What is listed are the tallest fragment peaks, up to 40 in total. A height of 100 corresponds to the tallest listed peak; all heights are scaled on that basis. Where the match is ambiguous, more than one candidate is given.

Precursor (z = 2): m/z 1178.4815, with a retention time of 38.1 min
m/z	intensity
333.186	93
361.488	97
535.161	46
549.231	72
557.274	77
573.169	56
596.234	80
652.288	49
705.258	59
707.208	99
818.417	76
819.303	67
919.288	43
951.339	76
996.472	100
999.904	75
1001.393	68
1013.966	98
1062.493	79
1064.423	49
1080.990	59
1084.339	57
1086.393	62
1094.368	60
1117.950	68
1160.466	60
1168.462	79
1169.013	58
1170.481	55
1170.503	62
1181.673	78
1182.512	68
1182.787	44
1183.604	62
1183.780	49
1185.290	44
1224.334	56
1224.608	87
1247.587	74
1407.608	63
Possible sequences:
1) MVQGC[Carbamidomethyl]ENMC[Carbamidomethyl]PSMNLFSHGTR	weak, 40%
Precursor neutral mass: 2354.948 Da
Marked peaks: 333.186 y3; 557.274 y5; 819.303 b7; 705.258 b6

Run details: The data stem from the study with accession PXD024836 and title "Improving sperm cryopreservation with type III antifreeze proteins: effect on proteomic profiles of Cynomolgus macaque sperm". Sample conditions: organism: Macaca fascicularis; material: sperm. Enzyme used for proteolysis: trypsin. The experiment used timsTOF Pro as its mass spectrometer.